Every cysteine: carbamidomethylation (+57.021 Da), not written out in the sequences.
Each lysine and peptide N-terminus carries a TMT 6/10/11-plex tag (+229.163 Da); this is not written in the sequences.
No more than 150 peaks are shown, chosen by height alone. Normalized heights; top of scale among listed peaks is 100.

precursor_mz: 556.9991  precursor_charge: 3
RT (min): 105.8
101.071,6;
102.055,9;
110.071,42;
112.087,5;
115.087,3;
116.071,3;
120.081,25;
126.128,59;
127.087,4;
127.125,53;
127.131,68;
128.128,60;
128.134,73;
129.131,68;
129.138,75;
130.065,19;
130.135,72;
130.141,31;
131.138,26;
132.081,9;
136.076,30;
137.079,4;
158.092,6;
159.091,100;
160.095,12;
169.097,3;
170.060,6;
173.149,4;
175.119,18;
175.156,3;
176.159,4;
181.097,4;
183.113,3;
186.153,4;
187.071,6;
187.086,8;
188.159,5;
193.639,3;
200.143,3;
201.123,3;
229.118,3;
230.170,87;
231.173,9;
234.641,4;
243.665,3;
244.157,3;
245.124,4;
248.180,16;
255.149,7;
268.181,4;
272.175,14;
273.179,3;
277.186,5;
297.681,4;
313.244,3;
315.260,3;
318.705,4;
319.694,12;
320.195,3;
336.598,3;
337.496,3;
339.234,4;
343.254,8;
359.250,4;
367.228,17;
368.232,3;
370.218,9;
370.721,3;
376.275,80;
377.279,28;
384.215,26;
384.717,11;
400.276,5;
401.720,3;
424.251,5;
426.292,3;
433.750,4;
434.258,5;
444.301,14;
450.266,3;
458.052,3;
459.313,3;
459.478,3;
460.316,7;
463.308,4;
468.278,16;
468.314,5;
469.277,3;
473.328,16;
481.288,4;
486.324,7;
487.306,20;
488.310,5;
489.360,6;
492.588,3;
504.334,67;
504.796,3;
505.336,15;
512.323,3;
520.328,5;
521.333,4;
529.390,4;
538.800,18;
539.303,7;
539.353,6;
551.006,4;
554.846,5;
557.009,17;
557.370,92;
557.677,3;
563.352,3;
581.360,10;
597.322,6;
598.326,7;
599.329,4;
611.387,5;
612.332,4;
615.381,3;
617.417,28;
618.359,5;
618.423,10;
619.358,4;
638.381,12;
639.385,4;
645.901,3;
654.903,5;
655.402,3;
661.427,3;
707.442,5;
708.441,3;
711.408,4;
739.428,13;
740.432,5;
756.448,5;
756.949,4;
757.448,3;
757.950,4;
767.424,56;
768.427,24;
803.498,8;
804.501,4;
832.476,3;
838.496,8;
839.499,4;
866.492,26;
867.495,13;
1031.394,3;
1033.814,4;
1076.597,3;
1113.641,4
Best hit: HTLGEVWIQK
Estimated confidence: 0.99
Alternative assignments: none close
Mods: only the fixed ones
Elemental formula: C72[13C]8H127N17[15N]2O19
Theoretical neutral mass: 1667.9765 Da
Error: -0.6 ppm
Cleavages seen: 9 of 9
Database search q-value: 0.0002
Observed mass: 1667.975 Da
Matched peaks: 101.071 (imm. Q); 102.055 (imm. E); 110.071 (imm. H); 126.128 (reporter ion); 127.125 (reporter ion); 127.131 (reporter ion); 128.128 (reporter ion); 128.134 (reporter ion); 129.131 (reporter ion); 129.138 (reporter ion); 130.135 (reporter ion); 130.141 (reporter ion); 131.138 (reporter ion); 159.091 (imm. W); 160.095 (imm. W isotope); 187.071 (int. GE); 201.123 (int. EV-CO); 229.118 (int. EV); 230.170 (whole tag); 231.173 (whole tag isotope); 234.641 (b2 2+); 244.157 (y2-NH3 2+); 319.694 (b4 2+); 320.195 (b4 2+ isotope); 339.234 (a1); 359.250 (y1-NH3); 367.228 (b1); 368.232 (b1 isotope); 376.275 (y1); 377.279 (y1 isotope); 384.215 (b5 2+); 384.717 (b5 2+ isotope); 433.750 (b6 2+); 450.266 (b2-H2O); 468.278 (b2); 469.277 (b2 isotope); 486.324 (y2-H2O); 487.306 (y2-NH3); 488.310 (y2-NH3 isotope); 504.334 (y2); 505.336 (y2 isotope); 563.352 (b3-H2O); 581.360 (b3); 617.417 (y3); 618.423 (y3 isotope); 638.381 (b4); 639.385 (b4 isotope); 739.428 (a5); 740.432 (a5 isotope); 767.424 (b5); 768.427 (b5 isotope); 803.498 (y4); 804.501 (y4 isotope); 838.496 (a6); 839.499 (a6 isotope); 866.492 (b6); 867.495 (b6 isotope)

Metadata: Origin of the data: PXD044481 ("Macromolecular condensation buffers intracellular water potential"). Sample organism: Mus musculus. Sample details: material: primary lung fibroblasts; tmt channels: control, hypoosmotic, hyperosmotic, low temperature, high temperature (duplicates) mixed in one run. The proteins underwent trypsin digestion. Mass spectrometer: Q Exactive. Fragmentation method: HCD.